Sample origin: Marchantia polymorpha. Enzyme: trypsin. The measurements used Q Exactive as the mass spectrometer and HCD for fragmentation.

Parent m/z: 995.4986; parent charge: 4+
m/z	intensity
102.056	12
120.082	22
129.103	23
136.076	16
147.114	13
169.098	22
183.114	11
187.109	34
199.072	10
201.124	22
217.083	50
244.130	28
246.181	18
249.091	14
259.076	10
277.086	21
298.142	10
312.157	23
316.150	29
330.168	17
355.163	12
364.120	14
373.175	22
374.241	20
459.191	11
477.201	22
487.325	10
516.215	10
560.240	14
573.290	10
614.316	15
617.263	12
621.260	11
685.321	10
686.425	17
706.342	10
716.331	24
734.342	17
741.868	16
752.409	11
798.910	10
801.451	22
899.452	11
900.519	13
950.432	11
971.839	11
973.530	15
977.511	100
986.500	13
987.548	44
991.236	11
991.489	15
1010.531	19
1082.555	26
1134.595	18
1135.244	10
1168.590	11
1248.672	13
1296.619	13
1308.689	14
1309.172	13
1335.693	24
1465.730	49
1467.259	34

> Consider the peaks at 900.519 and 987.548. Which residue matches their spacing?
The difference is 87.029, which corresponds to serine (S), residue mass 87.032.

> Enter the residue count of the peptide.
Length: 37 residues.

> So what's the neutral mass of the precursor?
3977.965 Da, from (m/z − 1.00728) × 4.

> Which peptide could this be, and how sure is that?
LSEM(+15.99)TGVSEVPAFSSDAHADLEKIISNFSVDQALQVK (0.99)

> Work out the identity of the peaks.
147.114 (y1 +K); 246.181 (y2 +V); 374.241 (y3 +Q); 487.325 (y4 +L); 686.425 (y6 +QA); 801.451 (y7 +D); 900.519 (y8 +V); 987.548 (y9 +S); 1248.672 (y11 +NF); 1335.693 (y12 +S); 752.409 (y20^3); 1465.730 (y27^2); 977.511 (y27^3); 1010.531 (y28^3 +V); 1082.555 (y30^3 +SE); 201.124 (b2 +LS); 330.168 (b3 +E); 477.201 (b4 +M(+15.99)); 734.342 (b7 +TGV); 950.432 (b9 +SE); 129.103 (y1-H2O); 183.114 (b2-H2O); 312.157 (b3-H2O); 459.191 (b4-H2O); 560.240 (b5-H2O); 617.263 (b6-H2O); 716.331 (b7-H2O); 991.236 (precursor-NH3^4); 169.098 (internal-PA); 187.109 (internal-VS); 199.072 (internal-SE-H2O); 217.083 (internal-SE); 244.130 (internal-GVS); 249.091 (internal-M(+15.99)T); 259.076 (internal-EM(+15.99)-H2O); 277.086 (internal-EM(+15.99)); 298.142 (internal-VSE-H2O); 316.150 (internal-VSE); 364.120 (internal-SEM(+15.99)); 373.175 (internal-GVSE); 102.056 (E immonium); 120.082 (F immonium); 991.489 (precursor-NH3^4 isotope)

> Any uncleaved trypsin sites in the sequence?
Missed cleavages: 1; C-terminal to K23.

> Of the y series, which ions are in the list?
y1, y2, y3, y4, y6, y7, y8, y9, y11, y12, y20, y27, y28 and y30.

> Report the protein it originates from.
Adenylosuccinate lyase (AXG93_2752s1670, A0A176VV32), residues 142 to 178.